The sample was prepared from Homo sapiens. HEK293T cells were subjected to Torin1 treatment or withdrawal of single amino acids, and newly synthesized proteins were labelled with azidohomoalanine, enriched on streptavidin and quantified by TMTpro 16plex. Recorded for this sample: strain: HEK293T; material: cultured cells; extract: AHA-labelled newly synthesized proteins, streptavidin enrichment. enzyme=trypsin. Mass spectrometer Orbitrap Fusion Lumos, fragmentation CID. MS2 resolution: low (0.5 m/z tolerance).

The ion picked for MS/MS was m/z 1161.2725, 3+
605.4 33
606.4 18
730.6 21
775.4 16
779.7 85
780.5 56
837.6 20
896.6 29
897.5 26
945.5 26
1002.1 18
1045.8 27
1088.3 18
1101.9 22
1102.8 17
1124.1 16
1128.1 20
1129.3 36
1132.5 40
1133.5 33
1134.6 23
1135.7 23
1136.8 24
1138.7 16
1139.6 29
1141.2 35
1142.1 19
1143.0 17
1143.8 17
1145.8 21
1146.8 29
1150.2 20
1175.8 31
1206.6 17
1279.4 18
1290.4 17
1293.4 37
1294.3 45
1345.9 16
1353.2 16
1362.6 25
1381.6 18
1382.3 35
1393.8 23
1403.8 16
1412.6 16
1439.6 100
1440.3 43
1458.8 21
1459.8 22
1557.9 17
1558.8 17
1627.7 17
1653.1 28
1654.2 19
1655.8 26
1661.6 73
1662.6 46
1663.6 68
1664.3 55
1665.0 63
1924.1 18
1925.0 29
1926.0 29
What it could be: unassigned
Neutral mass: 3480.796 Da